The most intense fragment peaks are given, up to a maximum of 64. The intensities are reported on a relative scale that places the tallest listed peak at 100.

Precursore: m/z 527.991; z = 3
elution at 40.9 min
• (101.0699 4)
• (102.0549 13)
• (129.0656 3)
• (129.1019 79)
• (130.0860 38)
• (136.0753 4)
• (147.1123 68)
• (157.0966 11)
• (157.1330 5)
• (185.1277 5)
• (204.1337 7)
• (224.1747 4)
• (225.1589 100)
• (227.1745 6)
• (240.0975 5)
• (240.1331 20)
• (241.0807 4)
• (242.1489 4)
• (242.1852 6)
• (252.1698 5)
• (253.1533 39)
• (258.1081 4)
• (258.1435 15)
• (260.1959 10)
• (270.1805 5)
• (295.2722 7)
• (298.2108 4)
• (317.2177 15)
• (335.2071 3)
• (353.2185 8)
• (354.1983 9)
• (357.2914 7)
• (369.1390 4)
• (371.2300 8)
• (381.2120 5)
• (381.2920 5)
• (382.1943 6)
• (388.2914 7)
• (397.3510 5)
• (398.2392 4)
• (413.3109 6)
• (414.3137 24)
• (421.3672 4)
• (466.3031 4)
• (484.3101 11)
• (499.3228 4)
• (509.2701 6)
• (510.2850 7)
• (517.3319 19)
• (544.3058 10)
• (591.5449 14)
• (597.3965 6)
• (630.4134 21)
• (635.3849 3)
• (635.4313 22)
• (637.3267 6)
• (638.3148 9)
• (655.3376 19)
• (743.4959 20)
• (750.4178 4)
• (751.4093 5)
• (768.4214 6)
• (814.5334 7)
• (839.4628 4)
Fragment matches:
| m/z | ion |
|---|---|
| 147.1123 | y1 |
| 260.1959 | y2 |
| 388.2914 | y3 |
| 517.3319 | y4 |
| 630.4134 | y5 |
| 743.4959 | y6 |
| 814.5334 | y7 |
| 157.0966 | b1 |
| 270.1805 | b2 |
| 398.2392 | b3 |
| 655.3376 | b5 |
| 768.4214 | b6 |
| 839.4628 | b7 |
| 130.0860 | y1-NH3 |
| 499.3228 | y4-H2O |
| 252.1698 | b2-H2O |
| 253.1533 | b2-NH3 |
| 381.2120 | b3-NH3 |
| 509.2701 | b4-H2O |
| 637.3267 | b5-H2O |
| 638.3148 | b5-NH3 |
| 750.4178 | b6-H2O |
| 129.1019 | a1 |
| 242.1852 | a2 |
| 157.1330 | LA-CO internal |
| 185.1277 | LA internal |
| 227.1745 | LL internal |
| 240.0975 | QE-H2O internal |
| 240.1331 | EK-H2O internal |
| 242.1489 | LQ internal |
| 258.1081 | QE internal |
| 258.1435 | EK internal |
| 298.2108 | LAL internal |
| 353.2185 | LEK-H2O internal |
| 371.2300 | LEK internal |
| 484.3101 | LLEK internal |
| 101.0699 | Imm-Q |
| 102.0549 | Imm-E |
Best match: [Formyl]-KLQEQLALLEKLK - 90%
Formula: C72H128N18O21
Share of listed intensity explained: 64%
Bond coverage: 11 of 12
Source protein: MvaT DNA-binding domain-containing protein (PA2667, Q9I0H1)

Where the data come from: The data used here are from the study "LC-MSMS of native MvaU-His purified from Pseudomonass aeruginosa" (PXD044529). Organism of origin: Pseudomonas aeruginosa PAO1. Recorded for this sample: strain: MPAO1 mvaU-His; material: purified MvaU-His protein (gel band). The digesting enzyme was trypsin. Measurements were performed with Q Exactive as the instrument.